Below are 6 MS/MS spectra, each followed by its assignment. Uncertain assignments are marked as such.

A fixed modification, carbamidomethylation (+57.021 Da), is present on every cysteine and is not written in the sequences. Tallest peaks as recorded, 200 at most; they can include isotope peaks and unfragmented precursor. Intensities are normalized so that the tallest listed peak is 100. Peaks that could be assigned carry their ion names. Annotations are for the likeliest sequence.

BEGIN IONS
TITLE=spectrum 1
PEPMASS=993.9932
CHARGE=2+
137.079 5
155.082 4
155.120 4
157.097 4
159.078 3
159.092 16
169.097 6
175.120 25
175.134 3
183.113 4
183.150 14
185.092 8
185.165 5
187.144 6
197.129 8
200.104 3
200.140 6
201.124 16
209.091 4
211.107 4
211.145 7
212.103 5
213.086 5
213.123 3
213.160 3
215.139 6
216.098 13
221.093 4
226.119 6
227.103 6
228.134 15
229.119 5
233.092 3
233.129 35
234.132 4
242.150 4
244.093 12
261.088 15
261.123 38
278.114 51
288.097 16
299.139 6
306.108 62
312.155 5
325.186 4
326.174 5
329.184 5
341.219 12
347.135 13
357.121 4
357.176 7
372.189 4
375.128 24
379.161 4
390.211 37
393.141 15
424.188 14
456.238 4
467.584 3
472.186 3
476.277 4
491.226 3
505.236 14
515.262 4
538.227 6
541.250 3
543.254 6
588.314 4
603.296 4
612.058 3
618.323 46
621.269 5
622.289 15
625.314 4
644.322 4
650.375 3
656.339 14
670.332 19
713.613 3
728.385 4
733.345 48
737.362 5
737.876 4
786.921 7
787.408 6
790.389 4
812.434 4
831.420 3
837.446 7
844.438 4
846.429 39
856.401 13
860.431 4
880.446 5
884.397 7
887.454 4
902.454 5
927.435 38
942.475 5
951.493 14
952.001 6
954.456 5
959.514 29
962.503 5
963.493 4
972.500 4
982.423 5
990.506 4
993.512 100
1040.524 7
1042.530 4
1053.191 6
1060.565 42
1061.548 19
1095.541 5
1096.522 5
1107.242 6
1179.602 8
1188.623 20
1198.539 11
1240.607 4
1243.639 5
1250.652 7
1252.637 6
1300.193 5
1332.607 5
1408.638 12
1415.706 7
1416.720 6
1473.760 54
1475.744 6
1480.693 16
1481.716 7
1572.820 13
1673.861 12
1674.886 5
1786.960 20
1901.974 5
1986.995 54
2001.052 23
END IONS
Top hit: no reliable match

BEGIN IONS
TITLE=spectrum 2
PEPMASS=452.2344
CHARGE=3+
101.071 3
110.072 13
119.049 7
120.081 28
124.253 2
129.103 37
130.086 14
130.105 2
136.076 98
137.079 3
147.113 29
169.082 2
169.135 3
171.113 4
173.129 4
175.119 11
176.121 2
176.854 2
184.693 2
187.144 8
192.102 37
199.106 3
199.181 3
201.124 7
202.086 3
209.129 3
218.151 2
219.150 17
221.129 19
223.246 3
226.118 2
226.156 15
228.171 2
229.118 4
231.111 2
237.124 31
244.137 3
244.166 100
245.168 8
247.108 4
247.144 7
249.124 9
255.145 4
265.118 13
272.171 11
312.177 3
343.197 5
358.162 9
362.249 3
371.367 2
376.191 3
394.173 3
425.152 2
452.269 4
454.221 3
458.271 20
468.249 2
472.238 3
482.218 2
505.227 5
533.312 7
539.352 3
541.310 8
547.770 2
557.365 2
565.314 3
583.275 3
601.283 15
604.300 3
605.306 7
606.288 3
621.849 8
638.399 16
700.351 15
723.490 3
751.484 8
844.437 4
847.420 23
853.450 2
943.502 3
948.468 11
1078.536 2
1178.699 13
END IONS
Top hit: unidentified

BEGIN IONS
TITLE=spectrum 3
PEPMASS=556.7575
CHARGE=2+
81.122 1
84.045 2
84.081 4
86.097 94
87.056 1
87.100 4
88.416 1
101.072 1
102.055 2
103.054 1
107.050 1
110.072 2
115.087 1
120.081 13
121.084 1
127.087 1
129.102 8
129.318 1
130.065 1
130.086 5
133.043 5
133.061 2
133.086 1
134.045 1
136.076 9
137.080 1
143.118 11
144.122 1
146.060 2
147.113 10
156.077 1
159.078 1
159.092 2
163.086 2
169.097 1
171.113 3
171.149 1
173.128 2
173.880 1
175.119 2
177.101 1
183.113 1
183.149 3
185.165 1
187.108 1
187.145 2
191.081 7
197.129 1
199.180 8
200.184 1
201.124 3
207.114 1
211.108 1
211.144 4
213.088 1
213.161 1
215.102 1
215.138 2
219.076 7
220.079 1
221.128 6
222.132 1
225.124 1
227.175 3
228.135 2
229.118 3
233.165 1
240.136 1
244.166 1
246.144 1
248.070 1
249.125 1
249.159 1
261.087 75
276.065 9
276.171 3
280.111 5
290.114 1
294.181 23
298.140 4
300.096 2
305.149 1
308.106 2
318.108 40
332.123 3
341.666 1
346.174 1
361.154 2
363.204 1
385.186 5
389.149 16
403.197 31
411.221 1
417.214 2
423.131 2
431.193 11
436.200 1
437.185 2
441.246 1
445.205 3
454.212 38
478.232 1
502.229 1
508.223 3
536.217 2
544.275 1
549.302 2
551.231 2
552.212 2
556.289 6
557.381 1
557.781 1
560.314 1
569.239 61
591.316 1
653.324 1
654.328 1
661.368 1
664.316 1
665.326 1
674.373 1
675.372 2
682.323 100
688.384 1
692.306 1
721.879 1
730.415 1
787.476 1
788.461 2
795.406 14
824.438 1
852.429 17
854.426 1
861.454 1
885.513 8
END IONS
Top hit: not identified

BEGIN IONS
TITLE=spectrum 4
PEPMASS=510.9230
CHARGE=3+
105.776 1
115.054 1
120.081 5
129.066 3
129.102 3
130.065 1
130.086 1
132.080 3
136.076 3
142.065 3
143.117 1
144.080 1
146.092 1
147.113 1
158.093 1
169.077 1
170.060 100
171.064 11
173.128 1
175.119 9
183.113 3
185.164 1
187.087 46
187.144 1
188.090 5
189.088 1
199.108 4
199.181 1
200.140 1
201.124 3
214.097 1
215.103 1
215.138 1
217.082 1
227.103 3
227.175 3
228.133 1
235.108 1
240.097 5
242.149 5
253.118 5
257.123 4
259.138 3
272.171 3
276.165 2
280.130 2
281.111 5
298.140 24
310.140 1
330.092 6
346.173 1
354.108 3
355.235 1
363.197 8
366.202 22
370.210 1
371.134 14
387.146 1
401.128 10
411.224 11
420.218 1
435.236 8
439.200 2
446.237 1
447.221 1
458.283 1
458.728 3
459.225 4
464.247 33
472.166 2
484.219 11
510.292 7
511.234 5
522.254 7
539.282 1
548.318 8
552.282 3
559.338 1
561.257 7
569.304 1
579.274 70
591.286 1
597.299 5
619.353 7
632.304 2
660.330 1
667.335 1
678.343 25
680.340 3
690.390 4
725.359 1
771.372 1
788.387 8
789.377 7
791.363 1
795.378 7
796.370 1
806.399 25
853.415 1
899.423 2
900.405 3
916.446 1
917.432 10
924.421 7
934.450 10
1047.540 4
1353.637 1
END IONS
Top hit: no reliable match

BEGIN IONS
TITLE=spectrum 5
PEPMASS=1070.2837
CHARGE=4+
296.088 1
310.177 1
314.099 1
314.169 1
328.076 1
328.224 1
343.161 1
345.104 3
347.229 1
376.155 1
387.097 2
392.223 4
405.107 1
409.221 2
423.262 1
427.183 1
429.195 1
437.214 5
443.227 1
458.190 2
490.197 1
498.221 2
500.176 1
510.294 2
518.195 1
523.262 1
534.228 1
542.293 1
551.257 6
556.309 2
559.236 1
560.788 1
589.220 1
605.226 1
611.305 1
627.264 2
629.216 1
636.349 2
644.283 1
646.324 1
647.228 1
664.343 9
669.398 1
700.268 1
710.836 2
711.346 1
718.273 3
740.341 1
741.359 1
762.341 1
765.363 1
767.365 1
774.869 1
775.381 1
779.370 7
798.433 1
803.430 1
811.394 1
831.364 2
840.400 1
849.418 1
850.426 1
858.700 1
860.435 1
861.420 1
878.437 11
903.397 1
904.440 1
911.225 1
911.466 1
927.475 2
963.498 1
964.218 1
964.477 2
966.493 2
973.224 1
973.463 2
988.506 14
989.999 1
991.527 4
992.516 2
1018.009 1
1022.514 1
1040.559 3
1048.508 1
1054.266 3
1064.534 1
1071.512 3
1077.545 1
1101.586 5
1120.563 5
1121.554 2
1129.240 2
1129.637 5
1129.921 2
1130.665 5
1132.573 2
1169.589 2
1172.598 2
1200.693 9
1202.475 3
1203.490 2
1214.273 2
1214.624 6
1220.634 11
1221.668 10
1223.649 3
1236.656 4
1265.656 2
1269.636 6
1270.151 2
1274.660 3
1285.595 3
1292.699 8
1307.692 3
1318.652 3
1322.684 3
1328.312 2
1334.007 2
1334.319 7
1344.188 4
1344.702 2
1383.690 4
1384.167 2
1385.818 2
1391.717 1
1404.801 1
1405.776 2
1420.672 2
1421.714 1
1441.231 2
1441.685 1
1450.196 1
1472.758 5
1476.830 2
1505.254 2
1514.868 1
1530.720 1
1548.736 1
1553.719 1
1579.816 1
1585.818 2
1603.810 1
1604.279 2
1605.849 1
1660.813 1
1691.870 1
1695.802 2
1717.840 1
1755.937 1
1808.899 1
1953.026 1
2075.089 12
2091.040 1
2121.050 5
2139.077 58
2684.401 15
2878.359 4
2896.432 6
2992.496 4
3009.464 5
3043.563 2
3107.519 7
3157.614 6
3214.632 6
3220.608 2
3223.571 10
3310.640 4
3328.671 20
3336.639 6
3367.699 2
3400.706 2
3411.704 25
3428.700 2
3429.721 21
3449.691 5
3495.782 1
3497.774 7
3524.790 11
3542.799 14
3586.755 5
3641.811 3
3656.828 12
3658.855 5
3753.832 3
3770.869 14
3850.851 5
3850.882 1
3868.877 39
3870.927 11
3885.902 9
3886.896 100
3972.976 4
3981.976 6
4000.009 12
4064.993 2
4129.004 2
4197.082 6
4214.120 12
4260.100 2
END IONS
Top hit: no confident match

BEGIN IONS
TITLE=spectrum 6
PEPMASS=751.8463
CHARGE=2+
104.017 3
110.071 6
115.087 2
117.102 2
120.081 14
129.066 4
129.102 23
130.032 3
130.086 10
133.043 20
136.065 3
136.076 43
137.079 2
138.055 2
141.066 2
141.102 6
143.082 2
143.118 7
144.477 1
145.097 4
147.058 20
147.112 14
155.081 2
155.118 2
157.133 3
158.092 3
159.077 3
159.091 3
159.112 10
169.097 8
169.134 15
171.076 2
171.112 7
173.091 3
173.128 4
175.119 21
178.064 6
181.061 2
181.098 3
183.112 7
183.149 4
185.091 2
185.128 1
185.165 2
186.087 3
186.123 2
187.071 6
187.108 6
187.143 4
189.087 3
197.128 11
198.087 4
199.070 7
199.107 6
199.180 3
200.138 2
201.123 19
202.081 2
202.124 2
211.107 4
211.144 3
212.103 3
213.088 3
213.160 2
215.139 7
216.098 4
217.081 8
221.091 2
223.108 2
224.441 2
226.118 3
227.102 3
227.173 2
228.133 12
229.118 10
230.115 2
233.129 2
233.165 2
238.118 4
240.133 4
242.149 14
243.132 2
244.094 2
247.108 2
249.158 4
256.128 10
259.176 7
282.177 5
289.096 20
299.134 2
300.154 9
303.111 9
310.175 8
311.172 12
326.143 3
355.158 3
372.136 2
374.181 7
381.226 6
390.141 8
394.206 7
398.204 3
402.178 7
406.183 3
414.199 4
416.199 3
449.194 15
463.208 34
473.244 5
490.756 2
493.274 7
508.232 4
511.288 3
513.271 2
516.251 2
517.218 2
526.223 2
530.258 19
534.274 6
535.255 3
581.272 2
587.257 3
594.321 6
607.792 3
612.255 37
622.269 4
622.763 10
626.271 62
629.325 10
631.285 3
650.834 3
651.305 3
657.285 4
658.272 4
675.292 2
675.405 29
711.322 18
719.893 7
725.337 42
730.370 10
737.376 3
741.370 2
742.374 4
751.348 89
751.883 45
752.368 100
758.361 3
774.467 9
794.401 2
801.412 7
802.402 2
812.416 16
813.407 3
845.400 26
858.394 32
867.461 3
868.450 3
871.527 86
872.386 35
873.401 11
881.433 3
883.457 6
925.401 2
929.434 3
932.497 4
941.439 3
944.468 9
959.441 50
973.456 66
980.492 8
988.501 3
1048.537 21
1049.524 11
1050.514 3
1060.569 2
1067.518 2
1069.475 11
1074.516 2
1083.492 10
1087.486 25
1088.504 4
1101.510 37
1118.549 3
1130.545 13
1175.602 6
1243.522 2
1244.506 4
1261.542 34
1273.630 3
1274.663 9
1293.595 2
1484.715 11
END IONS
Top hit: unknown

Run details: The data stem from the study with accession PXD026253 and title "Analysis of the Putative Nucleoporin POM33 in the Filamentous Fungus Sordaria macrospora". The sample originates from Sordaria macrospora. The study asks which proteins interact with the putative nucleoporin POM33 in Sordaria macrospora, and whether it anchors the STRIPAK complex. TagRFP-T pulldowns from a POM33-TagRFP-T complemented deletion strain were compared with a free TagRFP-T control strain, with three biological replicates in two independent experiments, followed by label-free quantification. Mycelium grown 3 d in liquid BMM; anti-TagRFP-T immunoprecipitation on Protein G Dynabeads; SDS-PAGE, lanes cut into 4 pieces, tryptic in-gel digestion, C18 StageTips; nanoLC C18 94 min gradient, Q Exactive HF, top10 HCD DDA; MaxQuant LFQ. Experimental condition: material: mycelium; medium: biomalt maize medium (BMM), liquid; time: 3 days growth; extract: anti-TagRFP-T pulldown, in-gel tryptic digest. Proteins were subjected to digestion with trypsin. The mass spectrometer was Q Exactive HF. Charge deconvolution was applied to those fragments whose charge was readable.